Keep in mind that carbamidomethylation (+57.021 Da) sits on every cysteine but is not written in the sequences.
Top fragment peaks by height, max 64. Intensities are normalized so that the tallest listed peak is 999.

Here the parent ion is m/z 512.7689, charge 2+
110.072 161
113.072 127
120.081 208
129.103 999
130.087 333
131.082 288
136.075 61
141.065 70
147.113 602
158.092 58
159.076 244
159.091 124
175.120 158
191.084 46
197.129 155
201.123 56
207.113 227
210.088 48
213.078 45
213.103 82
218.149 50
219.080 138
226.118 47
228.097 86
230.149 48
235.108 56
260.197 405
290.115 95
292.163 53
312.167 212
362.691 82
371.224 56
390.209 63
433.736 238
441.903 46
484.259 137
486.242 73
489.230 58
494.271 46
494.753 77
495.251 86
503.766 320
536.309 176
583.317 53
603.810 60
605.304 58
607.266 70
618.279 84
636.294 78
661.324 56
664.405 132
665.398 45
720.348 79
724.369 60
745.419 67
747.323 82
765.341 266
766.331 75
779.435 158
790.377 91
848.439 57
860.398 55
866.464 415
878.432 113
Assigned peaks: 147.113 -> y1 +K, 260.197 -> y2 +L, 536.309 -> y4 +FE, 664.405 -> y5 +K, 779.435 -> y6 +D, 866.464 -> y7 +S, 433.736 -> y7(2+), 484.259 -> y8(2+) +T, 159.076 -> b2 +GT, 489.230 -> b5 +SDK, 636.294 -> b6 +F, 765.341 -> b7 +E, 878.432 -> b8 +L, 129.103 -> y1-H2O, 130.087 -> y1-NH3, 141.065 -> b2-H2O, 228.097 -> b3-H2O, 131.082 -> a2, 503.766 -> precursor-H2O(2+), 120.081 -> immonium F
Top candidate: GTSDKFELK, secure, 99%
Modified residues: none | Precursor mass error: -0.4 ppm | Bonds covered: 8 of 8 | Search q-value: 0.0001 | Protein: NAD(P)(+)--arginine ADP-ribosyltransferase (art4, E7F1D1) | Residues: 155-163 | Species: Danio rerio | Precursor neutral mass: 1023.523 Da | Order not fixed by the main ion series: none

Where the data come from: Sample species: Danio rerio. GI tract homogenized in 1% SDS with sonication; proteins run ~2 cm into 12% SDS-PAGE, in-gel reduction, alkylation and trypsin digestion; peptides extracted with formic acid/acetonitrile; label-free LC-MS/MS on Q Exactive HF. Digestion of the proteins employed trypsin. Instrument: Q Exactive HF (fragmentation by HCD).